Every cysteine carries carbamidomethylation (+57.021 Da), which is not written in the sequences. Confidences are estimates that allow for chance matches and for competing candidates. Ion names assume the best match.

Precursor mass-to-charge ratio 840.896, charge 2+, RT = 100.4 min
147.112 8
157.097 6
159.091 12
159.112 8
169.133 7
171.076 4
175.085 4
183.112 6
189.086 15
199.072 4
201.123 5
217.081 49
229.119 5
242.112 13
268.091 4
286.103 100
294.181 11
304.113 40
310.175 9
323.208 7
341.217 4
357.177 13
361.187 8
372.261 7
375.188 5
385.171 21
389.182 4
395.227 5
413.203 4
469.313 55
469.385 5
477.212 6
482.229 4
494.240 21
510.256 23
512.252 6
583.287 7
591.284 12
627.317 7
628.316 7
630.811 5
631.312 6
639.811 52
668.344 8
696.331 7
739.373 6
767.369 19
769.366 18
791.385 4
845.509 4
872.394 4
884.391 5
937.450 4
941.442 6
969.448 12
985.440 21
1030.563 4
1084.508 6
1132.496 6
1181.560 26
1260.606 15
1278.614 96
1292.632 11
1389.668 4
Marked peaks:
* 147.112 = y1
* 310.175 = y2
* 512.252 = y3
* 583.287 = y4
* 769.366 = y5
* 884.391 = y6
* 985.440 = y7
* 1084.508 = y8
* 1181.560 = y9
* 591.284 = y9 2+
* 1278.614 = y10
* 639.811 = y10 2+
* 217.081 = b2
* 304.113 = b3
* 494.240 = y3-H2O
* 1260.606 = y10-H2O
* 199.072 = b2-H2O
* 286.103 = b3-H2O
* 385.171 = b4-H2O
* 482.229 = b5-H2O
* 189.086 = a2
* 183.112 = internal VT-H2O
* 201.123 = internal VT
* 294.181 = internal VPP
* 395.227 = internal PPVT
* 413.203 = internal ESVP
* 510.256 = internal PPVTD
* 696.331 = internal PPVTDW
* 159.091 = Imm-W
Candidate: SESVPPVTDWAW(ox)YK
Chance of being right: 90%
Other possibilities: nothing close
PTMs: oxidation on W12; Molecular formula: C79H109N17O24; Theoretical neutral mass: 1679.7831 Da; Intensity explained: 68%; Protein: Basigin (BSG, P35613); Protein's organism: Homo sapiens; Measured neutral mass: 1679.777 Da

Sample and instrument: The sample was obtained from Homo sapiens. Proteins were cut into peptides with trypsin. Recorded on Orbitrap Fusion Lumos.